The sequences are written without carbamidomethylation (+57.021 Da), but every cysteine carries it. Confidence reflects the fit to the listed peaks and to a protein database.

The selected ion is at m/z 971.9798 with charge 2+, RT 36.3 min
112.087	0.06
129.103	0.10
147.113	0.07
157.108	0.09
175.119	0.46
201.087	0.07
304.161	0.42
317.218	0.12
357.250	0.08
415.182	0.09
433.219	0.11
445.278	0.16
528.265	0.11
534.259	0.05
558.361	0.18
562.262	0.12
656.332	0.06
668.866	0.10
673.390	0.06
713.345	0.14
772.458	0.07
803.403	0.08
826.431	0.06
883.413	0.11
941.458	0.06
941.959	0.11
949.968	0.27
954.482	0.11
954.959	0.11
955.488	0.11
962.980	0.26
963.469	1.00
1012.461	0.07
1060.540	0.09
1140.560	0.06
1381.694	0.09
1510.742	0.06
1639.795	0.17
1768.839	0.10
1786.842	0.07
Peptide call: RFEELQKETFTTEER
Estimated confidence: confident
Modifications: none
Monoisotopic mass: 1941.9432 Da
Error: +0.9 ppm
Explained intensity: 60%
Bonds covered: 9 of 14
Protein: 2-oxoadipate dehydrogenase complex component E1 (DHTKD1, Q96HY7)
Protein positions: 149-163
Species: Homo sapiens
Order taken from the database: F2-E3, L5-Q6, T9-T12
Annotation: prec-NH3^2 963.469 | y1 175.119 | y2 304.161 | prec-H2O^2 962.980 | b13 1639.795 | b4 562.262 | y7 883.413 | b3 433.219 | b14 1768.839 | y1-H2O 157.108 | b8 1060.540 | y11 1381.694 | b6 803.403 | y14 1786.842 | y8 1012.461 | b12 1510.742 | y9 1140.560 | R-NH3 immonium 112.087

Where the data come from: Origin (species): Homo sapiens. enzyme=trypsin. Fragmented by HCD.